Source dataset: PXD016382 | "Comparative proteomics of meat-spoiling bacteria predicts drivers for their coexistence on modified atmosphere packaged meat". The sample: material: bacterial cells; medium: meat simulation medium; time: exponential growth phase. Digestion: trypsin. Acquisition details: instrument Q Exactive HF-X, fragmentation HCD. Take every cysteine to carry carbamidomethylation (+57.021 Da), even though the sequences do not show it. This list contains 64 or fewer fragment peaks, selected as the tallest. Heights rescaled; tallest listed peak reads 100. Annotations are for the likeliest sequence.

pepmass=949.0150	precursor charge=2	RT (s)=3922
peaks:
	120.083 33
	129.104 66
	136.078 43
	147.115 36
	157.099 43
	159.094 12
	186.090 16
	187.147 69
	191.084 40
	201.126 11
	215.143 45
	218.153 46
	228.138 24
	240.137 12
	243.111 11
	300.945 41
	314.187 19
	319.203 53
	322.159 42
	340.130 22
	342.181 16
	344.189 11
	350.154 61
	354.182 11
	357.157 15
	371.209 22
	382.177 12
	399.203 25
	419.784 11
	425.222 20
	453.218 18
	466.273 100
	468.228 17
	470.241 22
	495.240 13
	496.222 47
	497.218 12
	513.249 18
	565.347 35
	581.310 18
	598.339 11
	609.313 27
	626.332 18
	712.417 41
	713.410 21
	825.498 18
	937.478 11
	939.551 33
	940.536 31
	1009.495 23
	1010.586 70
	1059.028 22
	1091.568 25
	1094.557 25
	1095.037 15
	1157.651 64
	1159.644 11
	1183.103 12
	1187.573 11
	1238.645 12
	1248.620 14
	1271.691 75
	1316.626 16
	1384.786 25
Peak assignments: 147.115 = y1 +K, 218.153 = y2 +A, 319.203 = y3 +T, 466.273 = y4 +F, 565.347 = y5 +V, 712.417 = y6 +F, 825.498 = y7 +L, 939.551 = y8 +N, 1010.586 = y9 +A, 1157.651 = y10 +F, 1271.691 = y11 +N, 1384.786 = y12 +L, 157.099 = b2 +GV, 228.138 = b3 +A, 342.181 = b5 +GG, 399.203 = b6 +G, 513.249 = b7 +N, 626.332 = b8 +L, 201.126 = y2-NH3, 495.240 = b7-H2O, 496.222 = b7-NH3, 609.313 = b8-NH3, 129.104 = a2, 314.187 = a5, 371.209 = a6, 598.339 = a8, 186.090 = int. AN, 243.111 = int. AGGG, 120.083 = imm(F)
Peptide call: GVAGGGNLNFANLFVFTAK - high
Formula: C88H133N23O24 | Theoretical neutral mass: 1895.9894 Da | Intensity explained: 56% | Backbone bonds with an ion: 16 of 18 | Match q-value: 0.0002 | From protein: Class Ib ribonucleoside-diphosphate reductase assembly flavoprotein NrdI (nrdI, A0AAW9K4C6) | Protein positions: 69-87 | Precursor neutral mass: 1896.015 Da | Residues whose order the peaks leave open: G1-V2